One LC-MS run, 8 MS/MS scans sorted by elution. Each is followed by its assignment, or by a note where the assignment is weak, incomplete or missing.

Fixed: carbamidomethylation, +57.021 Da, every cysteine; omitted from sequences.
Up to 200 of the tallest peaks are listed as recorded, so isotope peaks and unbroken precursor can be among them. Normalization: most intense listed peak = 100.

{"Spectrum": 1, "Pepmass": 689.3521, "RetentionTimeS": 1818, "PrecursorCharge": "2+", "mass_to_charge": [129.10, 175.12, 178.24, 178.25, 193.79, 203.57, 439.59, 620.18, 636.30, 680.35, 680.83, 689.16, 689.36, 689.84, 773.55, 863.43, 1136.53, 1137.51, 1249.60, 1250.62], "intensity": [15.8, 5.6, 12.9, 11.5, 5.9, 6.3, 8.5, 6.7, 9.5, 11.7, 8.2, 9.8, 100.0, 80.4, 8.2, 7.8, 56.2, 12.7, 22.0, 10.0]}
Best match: KLSGENISTSGER (90%)
Matched peaks:
- 175.12: y1
- 636.30: y6
- 680.35: precursor-H2O 2+
- 680.83: precursor-NH3 2+
- 689.36: precursor 2+
- 863.43: y8
- 1136.53: y11
- 1249.60: y12

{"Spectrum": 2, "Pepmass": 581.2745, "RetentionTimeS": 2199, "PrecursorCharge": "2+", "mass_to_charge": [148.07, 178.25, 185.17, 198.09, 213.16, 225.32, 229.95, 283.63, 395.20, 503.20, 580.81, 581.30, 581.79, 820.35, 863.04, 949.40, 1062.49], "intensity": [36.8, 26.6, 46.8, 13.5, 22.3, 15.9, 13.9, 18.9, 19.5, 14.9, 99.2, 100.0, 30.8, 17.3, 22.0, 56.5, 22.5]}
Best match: VLEDYEEHK (90%)
Matched peaks:
- 185.17: a2
- 213.16: b2
- 395.20: y3-H2O
- 820.35: y6
- 949.40: y7
- 1062.49: y8

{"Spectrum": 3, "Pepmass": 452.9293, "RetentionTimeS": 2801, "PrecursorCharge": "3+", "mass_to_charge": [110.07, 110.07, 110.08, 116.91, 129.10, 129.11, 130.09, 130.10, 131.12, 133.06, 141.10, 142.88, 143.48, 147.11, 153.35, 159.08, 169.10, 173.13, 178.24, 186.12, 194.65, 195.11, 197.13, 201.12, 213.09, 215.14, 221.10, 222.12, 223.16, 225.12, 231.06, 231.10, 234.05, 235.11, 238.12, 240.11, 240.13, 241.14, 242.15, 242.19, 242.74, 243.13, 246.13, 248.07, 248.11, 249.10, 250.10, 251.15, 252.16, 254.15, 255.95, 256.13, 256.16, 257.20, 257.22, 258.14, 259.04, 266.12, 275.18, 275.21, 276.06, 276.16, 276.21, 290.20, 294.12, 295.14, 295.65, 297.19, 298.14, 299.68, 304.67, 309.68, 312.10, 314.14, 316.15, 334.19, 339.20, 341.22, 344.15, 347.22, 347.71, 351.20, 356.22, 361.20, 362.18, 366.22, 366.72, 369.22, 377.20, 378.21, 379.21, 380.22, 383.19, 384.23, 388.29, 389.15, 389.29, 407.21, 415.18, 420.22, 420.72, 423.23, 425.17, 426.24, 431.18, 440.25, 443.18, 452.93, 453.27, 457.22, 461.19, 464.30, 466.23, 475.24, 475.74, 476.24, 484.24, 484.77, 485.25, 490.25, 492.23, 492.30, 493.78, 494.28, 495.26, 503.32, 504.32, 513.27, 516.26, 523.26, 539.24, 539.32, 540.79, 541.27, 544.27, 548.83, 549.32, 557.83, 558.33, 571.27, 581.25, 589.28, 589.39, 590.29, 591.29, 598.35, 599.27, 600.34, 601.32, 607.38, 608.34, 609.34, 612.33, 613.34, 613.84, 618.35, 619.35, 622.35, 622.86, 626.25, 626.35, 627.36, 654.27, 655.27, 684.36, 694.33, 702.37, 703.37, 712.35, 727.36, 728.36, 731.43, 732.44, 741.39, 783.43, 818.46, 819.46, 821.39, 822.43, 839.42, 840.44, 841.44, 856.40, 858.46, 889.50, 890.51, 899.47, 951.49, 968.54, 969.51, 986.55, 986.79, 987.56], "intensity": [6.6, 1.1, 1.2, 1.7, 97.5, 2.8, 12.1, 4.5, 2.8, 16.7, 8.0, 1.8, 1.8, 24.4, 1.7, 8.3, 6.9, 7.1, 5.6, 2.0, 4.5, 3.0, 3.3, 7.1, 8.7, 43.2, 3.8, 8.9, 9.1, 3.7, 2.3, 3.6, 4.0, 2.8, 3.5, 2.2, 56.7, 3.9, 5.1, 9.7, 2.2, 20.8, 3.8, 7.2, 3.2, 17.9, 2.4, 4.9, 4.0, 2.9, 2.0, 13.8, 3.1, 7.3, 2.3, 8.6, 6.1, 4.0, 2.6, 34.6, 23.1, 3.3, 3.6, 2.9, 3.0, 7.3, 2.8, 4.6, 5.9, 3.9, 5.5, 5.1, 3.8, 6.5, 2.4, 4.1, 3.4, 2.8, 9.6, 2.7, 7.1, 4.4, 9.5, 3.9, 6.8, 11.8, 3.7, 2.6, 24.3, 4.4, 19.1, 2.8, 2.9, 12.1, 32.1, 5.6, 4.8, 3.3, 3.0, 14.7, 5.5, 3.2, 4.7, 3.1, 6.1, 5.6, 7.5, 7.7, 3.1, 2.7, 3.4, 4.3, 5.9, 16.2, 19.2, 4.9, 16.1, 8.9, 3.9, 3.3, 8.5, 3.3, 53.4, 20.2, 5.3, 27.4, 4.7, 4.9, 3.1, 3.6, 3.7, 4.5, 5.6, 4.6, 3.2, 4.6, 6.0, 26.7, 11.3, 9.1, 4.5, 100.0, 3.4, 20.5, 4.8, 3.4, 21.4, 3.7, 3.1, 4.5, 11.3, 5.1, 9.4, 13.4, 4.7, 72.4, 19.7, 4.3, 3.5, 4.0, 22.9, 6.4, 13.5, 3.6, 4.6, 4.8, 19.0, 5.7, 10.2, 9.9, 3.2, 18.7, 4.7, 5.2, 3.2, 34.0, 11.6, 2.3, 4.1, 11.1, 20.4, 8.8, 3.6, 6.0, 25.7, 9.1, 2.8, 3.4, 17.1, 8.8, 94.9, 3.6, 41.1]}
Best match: LEKPASLDDIKK (99%)
Matched peaks:
- 129.10: y1-H2O
- 130.09: y1-NH3
- 130.10: y1-H2O M+1
- 141.10: PA-CO internal
- 147.11: y1
- 159.08: AS internal
- 169.10: PA internal
- 173.13: SL-CO internal
- 194.65: y3 2+
- 201.12: SL internal
- 215.14: a2
- 225.12: b2-H2O
- 231.06: DD internal
- 238.12: PAS-H2O internal
- 240.13: EK-H2O internal
- 241.14: EK-H2O internal M+1
- 242.19: IK internal
- 243.13: b2
- 252.16: y4 2+
- 256.13: PAS internal
- 257.20: y2-H2O
- 258.14: EK internal
- 275.21: y2
- 276.21: y2 M+1
- 297.19: KPA internal
- 298.14: SLD-H2O internal
- 304.67: b6-H2O 2+
- 309.68: y5 2+
- 316.15: SLD internal
- 344.15: LDD internal
- 366.22: y6 2+
- 369.22: PASL internal
- 384.23: KPAS internal
- 388.29: y3
- 389.29: y3 M+1
- 426.24: EKPA internal
- 431.18: SLDD internal
- 452.93: precursor 3+
- 484.24: PASLD internal
- 484.77: y9-H2O 2+
- 493.78: y9 2+
- 494.28: y9 2+ M+1
- 503.32: y4
- 504.32: y4 M+1
- 539.32: b5
- 548.83: y10-H2O 2+
- 549.32: y10-NH3 2+
- 557.83: y10 2+
- 558.33: y10 2+ M+1
- 598.35: a6
- 599.27: PASLDD internal
- 601.32: y5-NH3
- 608.34: b6-H2O
- 609.34: b6-H2O M+1
- 613.34: y11-H2O 2+
- 613.84: y11-H2O 2+ M+1
- 618.35: y5
- 619.35: y5 M+1
- 622.35: y11 2+
- 622.86: y11 2+ M+1
- 626.35: b6
- 627.36: b6 M+1
- 731.43: y6
- 732.44: y6 M+1
- 818.46: y7
- 819.46: y7 M+1
- 889.50: y8
- 890.51: y8 M+1
- 968.54: y9-H2O
- 986.55: y9
- 987.56: y9 M+1

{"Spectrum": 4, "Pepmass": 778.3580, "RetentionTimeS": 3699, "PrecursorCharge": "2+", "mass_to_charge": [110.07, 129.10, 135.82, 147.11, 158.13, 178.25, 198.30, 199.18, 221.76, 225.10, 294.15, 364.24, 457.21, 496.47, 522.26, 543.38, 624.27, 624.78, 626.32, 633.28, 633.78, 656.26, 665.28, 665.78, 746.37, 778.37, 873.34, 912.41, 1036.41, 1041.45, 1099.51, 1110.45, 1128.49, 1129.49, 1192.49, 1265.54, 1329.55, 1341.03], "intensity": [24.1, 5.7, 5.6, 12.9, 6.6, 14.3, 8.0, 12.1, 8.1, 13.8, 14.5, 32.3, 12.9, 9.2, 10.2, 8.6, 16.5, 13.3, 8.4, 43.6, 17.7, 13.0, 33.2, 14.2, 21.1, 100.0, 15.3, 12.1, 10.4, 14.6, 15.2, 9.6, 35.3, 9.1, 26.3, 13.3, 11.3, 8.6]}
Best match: LIHSENFEEYM(+15.99)K (90%)
Matched peaks:
- 110.07: Imm-H
- 129.10: y1-H2O
- 147.11: y1
- 199.18: a2
- 225.10: HS internal
- 294.15: y2
- 364.24: b3
- 457.21: y3
- 522.26: y4-CH4SO
- 633.28: y10-CH4SO 2+
- 633.78: y10-CH4SO 2+ M+1
- 656.26: y10-H2O 2+
- 665.28: y10 2+
- 665.78: y10 2+ M+1
- 746.37: precursor-CH4SO 2+
- 912.41: y7-CH4SO
- 1099.51: b9
- 1128.49: y9-CH4SO
- 1129.49: y9-CH4SO M+1
- 1192.49: y9
- 1265.54: y10-CH4SO
- 1329.55: y10

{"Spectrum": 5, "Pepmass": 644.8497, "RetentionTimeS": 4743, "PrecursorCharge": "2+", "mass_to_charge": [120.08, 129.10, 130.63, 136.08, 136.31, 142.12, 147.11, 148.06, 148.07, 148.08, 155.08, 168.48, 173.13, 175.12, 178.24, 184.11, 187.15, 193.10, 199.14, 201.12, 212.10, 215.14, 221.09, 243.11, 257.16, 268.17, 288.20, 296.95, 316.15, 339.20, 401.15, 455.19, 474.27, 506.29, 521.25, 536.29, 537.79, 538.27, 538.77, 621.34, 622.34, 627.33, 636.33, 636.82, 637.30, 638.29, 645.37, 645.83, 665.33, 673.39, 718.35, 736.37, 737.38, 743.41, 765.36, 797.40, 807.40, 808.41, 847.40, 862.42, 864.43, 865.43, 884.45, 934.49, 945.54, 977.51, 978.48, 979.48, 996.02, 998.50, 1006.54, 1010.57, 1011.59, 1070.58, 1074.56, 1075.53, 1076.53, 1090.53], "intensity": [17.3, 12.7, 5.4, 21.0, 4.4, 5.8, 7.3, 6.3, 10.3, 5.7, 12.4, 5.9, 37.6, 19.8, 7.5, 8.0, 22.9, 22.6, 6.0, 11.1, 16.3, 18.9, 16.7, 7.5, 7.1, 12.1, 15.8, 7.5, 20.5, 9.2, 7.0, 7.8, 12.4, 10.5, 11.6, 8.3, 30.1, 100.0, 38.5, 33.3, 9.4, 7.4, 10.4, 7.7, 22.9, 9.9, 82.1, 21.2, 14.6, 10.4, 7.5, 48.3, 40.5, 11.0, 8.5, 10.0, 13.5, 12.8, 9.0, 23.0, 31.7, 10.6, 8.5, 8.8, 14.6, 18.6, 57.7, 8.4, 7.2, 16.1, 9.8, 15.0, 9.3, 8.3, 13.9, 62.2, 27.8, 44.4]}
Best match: ITPGLAAETM(+15.99)IR (98%)
Matched peaks:
- 175.12: y1
- 187.15: a2
- 215.14: b2
- 268.17: PGL internal
- 288.20: y2
- 339.20: PGLA internal
- 536.29: y4
- 537.79: y10 2+
- 636.33: precursor-NH3 2+
- 665.33: y5
- 718.35: y6-H2O
- 736.37: y6
- 737.38: y6 M+1
- 743.41: y7-CH4SO
- 807.40: y7
- 808.41: y7 M+1
- 977.51: y9
- 1010.57: y10-CH4SO
- 1074.56: y10
Likely interfering peptide: LTPNQDFGEIR (2+), giving y4 474.27, y5 621.34, y7 864.43, y9 1075.53

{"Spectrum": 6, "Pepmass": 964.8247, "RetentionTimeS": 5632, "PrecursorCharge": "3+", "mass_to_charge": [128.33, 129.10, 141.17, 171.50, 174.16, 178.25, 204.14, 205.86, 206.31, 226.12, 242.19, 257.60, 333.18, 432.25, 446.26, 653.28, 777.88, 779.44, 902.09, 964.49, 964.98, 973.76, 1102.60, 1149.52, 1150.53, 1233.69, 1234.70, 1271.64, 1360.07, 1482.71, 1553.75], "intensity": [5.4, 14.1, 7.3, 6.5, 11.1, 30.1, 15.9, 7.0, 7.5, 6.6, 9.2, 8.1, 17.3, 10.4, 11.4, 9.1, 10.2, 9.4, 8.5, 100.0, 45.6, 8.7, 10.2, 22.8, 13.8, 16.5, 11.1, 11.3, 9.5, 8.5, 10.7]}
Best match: IKDQHGVQITIPNEETNSDEIVVEGK (60%)
Matched peaks:
- 129.10: y1-H2O
- 204.14: y2
- 242.19: b2
- 333.18: y3
- 432.25: y4
- 1102.60: b10-H2O
- 1233.69: b11
- 1234.70: b11 M+1
- 1271.64: b23-H2O 2+

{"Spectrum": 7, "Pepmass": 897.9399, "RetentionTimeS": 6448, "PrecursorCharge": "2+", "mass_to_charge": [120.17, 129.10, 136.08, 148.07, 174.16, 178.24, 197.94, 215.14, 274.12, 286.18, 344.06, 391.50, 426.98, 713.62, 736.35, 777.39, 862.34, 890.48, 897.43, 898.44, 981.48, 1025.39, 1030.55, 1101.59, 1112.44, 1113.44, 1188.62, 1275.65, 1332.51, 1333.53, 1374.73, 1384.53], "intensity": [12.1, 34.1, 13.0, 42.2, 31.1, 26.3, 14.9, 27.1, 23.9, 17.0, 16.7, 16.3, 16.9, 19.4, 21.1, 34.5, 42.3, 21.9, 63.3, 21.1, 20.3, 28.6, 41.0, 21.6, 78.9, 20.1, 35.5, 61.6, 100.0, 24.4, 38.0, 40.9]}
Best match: LCM(+15.99)VSSAAEATEQILR (90%)
Matched peaks:
- 274.12: b2
- 1030.55: y9
- 1101.59: y10
- 1188.62: y11
- 1275.65: y12
- 1374.73: y13

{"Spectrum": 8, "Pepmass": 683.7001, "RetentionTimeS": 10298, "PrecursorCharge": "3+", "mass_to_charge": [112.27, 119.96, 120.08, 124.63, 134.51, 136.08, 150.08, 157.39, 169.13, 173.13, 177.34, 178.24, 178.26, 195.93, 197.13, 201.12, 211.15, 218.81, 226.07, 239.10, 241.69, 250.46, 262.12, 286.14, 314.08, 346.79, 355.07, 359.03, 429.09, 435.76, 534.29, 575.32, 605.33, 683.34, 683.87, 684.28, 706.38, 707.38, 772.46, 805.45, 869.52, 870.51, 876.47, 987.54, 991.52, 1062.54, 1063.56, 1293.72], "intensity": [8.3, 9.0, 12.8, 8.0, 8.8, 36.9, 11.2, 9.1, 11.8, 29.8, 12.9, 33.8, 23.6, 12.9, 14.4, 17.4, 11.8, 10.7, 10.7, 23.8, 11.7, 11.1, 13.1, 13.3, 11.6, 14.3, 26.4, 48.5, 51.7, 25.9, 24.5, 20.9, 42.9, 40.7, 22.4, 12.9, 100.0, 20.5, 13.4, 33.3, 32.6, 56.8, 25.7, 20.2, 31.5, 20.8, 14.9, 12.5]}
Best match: SLFNIIEAVADAVTASQATK (90%)
Matched peaks:
- 120.08: Imm-F
- 173.13: a2
- 201.12: b2
- 286.14: VAD internal
- 534.29: y5
- 575.32: b5
- 605.33: y6
- 706.38: y7
- 707.38: y7 M+1
- 805.45: y8
- 876.47: y9
- 987.54: b9
- 991.52: y10
- 1062.54: y11

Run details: Species: Caenorhabditis elegans. About 1,500 worms per replicate were lysed with SDS/guanidinium buffer, sonicated with glass beads, reduced, alkylated and digested by SP3. Label-free DDA HCD nanoLC-MS/MS used a 2 h gradient on a 50 cm C18 column with an Orbitrap Fusion Lumos. Conditions of this sample: material: whole body; genotype: wild type; treatment: Escherichia coli OP50 (control); time: 12 h post L4 (young adult); medium: peptone-free medium plates. The sample was digested using trypsin. Instrument: Orbitrap Fusion Lumos; fragmentation: HCD.